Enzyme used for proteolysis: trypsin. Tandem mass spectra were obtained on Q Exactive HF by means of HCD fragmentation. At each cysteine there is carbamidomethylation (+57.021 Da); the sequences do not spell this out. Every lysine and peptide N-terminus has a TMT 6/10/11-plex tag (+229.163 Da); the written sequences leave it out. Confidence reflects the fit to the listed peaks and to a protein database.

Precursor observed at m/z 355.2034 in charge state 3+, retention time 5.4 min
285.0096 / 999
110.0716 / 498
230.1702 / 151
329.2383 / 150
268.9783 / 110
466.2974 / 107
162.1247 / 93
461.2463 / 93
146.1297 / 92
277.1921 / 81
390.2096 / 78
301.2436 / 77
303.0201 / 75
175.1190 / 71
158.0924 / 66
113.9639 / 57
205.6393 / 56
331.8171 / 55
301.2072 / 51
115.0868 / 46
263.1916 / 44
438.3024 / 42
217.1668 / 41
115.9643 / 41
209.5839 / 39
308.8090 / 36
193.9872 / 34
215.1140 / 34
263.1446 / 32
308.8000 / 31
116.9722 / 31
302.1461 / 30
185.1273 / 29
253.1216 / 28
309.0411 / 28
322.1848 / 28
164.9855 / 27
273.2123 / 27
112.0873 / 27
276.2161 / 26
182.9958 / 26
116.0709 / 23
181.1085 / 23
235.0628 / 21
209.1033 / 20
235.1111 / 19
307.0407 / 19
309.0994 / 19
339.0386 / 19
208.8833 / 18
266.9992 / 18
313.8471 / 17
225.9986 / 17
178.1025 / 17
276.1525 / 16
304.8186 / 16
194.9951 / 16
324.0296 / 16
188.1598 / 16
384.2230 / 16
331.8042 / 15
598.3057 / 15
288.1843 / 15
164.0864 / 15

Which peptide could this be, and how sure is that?
VHHAASGR (prob. 0.99)

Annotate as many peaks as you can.
175.12 (y1) | 390.21 (y4) | 461.25 (y5) | 598.31 (y6) | 329.24 (b1) | 466.30 (b2) | 158.09 (y1-NH3) | 215.11 (y2-NH3) | 302.15 (y3-NH3) | 301.24 (a1) | 438.30 (a2) | 110.07 (immonium H) | 112.09 (immonium R-NH3) | 230.17 (whole tag)